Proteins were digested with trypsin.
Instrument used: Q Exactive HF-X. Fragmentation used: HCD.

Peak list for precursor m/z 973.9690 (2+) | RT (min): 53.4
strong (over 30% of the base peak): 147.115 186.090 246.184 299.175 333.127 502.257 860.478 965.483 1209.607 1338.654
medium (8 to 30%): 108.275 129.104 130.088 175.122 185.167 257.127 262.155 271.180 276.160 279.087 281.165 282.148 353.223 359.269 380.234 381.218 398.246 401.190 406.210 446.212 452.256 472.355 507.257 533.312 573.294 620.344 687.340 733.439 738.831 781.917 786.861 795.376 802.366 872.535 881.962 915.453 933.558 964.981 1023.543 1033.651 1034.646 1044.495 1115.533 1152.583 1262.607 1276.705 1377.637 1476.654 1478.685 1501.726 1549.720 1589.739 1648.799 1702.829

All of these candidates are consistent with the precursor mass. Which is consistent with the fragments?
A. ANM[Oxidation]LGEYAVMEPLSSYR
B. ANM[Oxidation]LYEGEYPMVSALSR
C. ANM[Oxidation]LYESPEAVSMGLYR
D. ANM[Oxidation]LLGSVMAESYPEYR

It is B, ANM[Oxidation]LYEGEYPMVSALSR.

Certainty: very high, 99%
Identified fragments: {"175.122": "y1+", "186.090": "b2+", "262.155": "y2+", "333.127": "b3+", "446.212": "b4+", "533.312": "y5+", "860.478": "y8+", "1023.543": "y9+", "1152.583": "y10+", "1209.607": "y11+", "1338.654": "y12+", "1501.726": "y13+"}